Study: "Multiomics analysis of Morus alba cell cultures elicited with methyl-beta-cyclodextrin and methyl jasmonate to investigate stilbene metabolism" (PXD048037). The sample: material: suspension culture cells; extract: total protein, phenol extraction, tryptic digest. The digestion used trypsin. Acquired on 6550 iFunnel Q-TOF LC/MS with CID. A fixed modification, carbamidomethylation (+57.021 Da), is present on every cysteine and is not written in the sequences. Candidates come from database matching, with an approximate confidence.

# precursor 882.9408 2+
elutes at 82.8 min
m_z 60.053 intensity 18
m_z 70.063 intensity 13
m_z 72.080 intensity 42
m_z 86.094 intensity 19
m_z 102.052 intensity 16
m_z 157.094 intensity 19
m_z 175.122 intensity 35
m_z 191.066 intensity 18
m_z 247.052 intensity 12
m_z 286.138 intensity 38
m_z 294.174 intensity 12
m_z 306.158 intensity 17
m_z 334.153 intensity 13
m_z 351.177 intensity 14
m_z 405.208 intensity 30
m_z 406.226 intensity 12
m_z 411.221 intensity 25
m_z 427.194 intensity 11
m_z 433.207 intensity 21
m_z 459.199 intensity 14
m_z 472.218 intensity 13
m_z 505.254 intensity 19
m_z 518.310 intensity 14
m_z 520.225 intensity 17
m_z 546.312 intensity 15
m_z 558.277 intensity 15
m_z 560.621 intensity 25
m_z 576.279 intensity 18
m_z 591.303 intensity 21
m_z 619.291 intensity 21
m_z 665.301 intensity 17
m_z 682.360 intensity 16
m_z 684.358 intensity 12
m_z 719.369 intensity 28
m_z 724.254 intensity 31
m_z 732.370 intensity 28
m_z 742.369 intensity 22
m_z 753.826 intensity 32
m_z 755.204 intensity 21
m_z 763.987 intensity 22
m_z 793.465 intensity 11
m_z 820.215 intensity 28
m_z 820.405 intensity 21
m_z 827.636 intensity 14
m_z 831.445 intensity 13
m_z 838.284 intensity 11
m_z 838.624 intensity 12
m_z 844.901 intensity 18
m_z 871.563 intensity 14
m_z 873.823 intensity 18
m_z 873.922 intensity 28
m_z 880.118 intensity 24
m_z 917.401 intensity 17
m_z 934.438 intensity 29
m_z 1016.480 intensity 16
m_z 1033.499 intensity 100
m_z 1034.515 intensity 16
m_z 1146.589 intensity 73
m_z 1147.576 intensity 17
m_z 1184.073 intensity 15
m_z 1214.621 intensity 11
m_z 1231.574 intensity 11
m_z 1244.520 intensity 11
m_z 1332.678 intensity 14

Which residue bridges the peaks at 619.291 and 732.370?
The residue matching the gap of 113.079 is leucine or isoleucine (L/I), residue mass 113.084.

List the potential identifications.
GVEFWIVNTDVQAMR
Match confidence: confident, 99%

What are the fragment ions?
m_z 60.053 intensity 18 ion ?
m_z 70.063 intensity 13 ion ?
m_z 72.080 intensity 42 ion imm. V
m_z 86.094 intensity 19 ion imm. L/I
m_z 102.052 intensity 16 ion ?
m_z 157.094 intensity 19 ion ?
m_z 175.122 intensity 35 ion y1
m_z 191.066 intensity 18 ion ?
m_z 247.052 intensity 12 ion ?
m_z 286.138 intensity 38 ion b3
m_z 294.174 intensity 12 ion ?
m_z 306.158 intensity 17 ion y2
m_z 334.153 intensity 13 ion internal FW
m_z 351.177 intensity 14 ion ?
m_z 405.208 intensity 30 ion ?
m_z 406.226 intensity 12 ion ?
m_z 411.221 intensity 25 ion ?
m_z 427.194 intensity 11 ion ?
m_z 433.207 intensity 21 ion b4
m_z 459.199 intensity 14 ion ?
m_z 472.218 intensity 13 ion ?
m_z 505.254 intensity 19 ion y4
m_z 518.310 intensity 14 ion ?
m_z 520.225 intensity 17 ion ?
m_z 546.312 intensity 15 ion ?
m_z 558.277 intensity 15 ion ?
m_z 560.621 intensity 25 ion ?
m_z 576.279 intensity 18 ion internal EFWI
m_z 591.303 intensity 21 ion ?
m_z 619.291 intensity 21 ion b5
m_z 665.301 intensity 17 ion ?
m_z 682.360 intensity 16 ion ?
m_z 684.358 intensity 12 ion ?
m_z 719.369 intensity 28 ion ?
m_z 724.254 intensity 31 ion ?
m_z 732.370 intensity 28 ion b6
m_z 742.369 intensity 22 ion ?
m_z 753.826 intensity 32 ion ?
m_z 755.204 intensity 21 ion ?
m_z 763.987 intensity 22 ion ?
m_z 793.465 intensity 11 ion ?
m_z 820.215 intensity 28 ion ?
m_z 820.405 intensity 21 ion y7
m_z 827.636 intensity 14 ion ?
m_z 831.445 intensity 13 ion b7
m_z 838.284 intensity 11 ion ?
m_z 838.624 intensity 12 ion ?
m_z 844.901 intensity 18 ion ?
m_z 871.563 intensity 14 ion ?
m_z 873.823 intensity 18 ion ?
m_z 873.922 intensity 28 ion parent-H2O(2+)
m_z 880.118 intensity 24 ion ?
m_z 917.401 intensity 17 ion y8-NH3
m_z 934.438 intensity 29 ion y8
m_z 1016.480 intensity 16 ion y9-NH3
m_z 1033.499 intensity 100 ion y9
m_z 1034.515 intensity 16 ion ?
m_z 1146.589 intensity 73 ion y10
m_z 1147.576 intensity 17 ion ?
m_z 1184.073 intensity 15 ion ?
m_z 1214.621 intensity 11 ion ?
m_z 1231.574 intensity 11 ion ?
m_z 1244.520 intensity 11 ion ?
m_z 1332.678 intensity 14 ion y11

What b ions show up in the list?
b3, b4, b5, b6 and b7.